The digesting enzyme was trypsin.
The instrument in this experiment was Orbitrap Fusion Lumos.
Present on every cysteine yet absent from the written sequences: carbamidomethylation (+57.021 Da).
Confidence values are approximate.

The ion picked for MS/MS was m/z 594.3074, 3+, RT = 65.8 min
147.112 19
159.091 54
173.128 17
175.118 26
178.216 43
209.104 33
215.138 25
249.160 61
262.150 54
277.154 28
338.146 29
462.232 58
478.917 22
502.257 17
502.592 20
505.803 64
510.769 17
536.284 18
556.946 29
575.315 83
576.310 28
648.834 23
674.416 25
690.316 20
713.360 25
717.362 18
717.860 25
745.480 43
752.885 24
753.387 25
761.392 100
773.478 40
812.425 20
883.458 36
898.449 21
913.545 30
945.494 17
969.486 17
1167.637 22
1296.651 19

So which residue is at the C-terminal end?
R, that is, arginine.

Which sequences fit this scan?
LYAHEVVAHWIAESR
P(correct): 99%
Other possibilities: none close

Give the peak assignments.
159.09 is imm W | 175.12 is y1 | 209.10 is AH internal | 249.16 is a2 | 262.15 is y2 | 277.15 is b2 | 338.15 is AHE internal | 462.23 is y4 | 502.26 is y13+++ | 502.59 is y13+++ iso1 | 510.77 is b9++ | 575.32 is y5 | 648.83 is y11++ | 713.36 is b6 | 717.36 is y12++ | 717.86 is y12++ iso1 | 752.89 is y13++ | 753.39 is y13++ iso1 | 761.39 is y6 | 812.43 is b7 | 883.46 is b8 | 898.45 is y7 | 969.49 is y8 | 1167.64 is y10 | 1296.65 is y11